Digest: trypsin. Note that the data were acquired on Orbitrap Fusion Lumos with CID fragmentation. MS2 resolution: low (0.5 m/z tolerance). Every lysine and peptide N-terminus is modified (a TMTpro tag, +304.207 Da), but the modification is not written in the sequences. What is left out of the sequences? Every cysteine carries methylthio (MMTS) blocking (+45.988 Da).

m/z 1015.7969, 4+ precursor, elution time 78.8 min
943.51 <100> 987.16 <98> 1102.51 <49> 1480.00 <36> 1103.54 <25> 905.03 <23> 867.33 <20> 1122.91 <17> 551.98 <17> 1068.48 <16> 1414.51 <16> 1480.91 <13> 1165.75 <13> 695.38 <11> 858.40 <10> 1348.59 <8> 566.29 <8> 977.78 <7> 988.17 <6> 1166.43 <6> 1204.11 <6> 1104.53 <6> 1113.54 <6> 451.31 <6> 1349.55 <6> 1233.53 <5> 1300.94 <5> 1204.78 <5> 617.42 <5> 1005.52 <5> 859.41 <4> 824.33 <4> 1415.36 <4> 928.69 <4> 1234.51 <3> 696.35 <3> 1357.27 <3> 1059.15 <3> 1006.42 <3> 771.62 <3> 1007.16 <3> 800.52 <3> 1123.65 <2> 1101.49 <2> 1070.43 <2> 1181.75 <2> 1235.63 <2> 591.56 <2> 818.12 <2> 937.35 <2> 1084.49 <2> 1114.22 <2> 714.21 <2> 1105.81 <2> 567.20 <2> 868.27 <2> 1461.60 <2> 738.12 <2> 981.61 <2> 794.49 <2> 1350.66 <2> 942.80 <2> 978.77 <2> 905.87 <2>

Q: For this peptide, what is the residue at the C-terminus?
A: Lysine (K)

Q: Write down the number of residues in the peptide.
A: 26 residues long.

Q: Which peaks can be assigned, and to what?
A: 451.31 -> y1+ +K, 566.29 -> y2+ +D, 695.38 -> y3+ +E, 858.40 -> y4+ +Y, 1005.52 -> y5+ +F, 1102.51 -> y6+ +P, 551.98 -> y6++, 1233.53 -> y7+ +M, 1348.59 -> y8+ +D, 1181.75 -> b5+, 928.69 -> b8++ +KIE, 867.33 -> b17+++, 905.03 -> b18+++ +L, 1414.51 -> b19++ +D, 943.51 -> b19+++, 1480.00 -> b20++ +M, 987.16 -> b20+++, 1068.48 -> b22+++ +PF, 1122.91 -> b23+++ +Y, 1165.75 -> b24+++ +E, 1084.49 -> y6-H2O+, 567.20 -> y2+ isotope, 696.35 -> y3+ isotope, 859.41 -> y4+ isotope, 1006.42 -> y5+ isotope, 1103.54 -> y6+ isotope, 1234.51 -> y7+ isotope, 1349.55 -> y8+ isotope

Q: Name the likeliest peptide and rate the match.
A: VDDKDKIEGVGAATSAELDMPFYEDK, 99%

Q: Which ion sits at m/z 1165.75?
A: m/z 1165.75: b24+++, the first 24 residues (VDDKDKIEGVGAATSAELDMPFYE), charge 3+.

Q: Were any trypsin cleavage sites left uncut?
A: Yes, 2: after K4 and K6.